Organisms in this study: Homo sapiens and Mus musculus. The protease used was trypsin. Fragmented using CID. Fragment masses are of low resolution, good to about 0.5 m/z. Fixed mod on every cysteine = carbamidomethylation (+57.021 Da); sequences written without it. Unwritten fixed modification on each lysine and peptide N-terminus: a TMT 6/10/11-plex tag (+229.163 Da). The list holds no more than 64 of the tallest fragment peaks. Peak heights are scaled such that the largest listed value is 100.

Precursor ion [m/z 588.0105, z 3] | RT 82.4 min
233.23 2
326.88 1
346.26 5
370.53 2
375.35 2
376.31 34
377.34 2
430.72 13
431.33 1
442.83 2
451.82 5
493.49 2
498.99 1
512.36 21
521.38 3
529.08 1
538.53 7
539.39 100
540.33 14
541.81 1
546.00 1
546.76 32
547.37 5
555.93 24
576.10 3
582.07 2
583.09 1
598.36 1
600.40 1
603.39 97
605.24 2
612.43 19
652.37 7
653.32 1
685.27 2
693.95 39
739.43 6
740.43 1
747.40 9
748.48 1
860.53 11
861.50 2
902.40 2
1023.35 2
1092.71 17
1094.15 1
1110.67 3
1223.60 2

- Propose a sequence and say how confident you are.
  EGIAFLYSLYK
Confidence in the match: 99%

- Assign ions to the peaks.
  y2: 539.39
b9-H2O 2+: 603.39
b10 2+: 693.95
y1: 376.31
b8-H2O 2+: 546.76
b8 2+: 555.93
b7 2+: 512.36
b9 2+: 612.43
b8-H2O: 1092.71
y2 isotope: 540.33
b6 2+: 430.72
b6: 860.53
b5: 747.40
y3: 652.37
y4: 739.43
y5 2+: 451.82
y2-H2O: 521.38
b8: 1110.67
b9: 1223.60
y1 isotope: 377.34
y5: 902.40
b6 isotope: 861.50
b5 isotope: 748.48
y4 isotope: 740.43
y3 isotope: 653.32

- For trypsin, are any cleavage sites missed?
  No site was missed.

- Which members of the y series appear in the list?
  y1, y2, y3, y4 and y5.

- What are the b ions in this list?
  b5, b6, b7, b8, b9 and b10.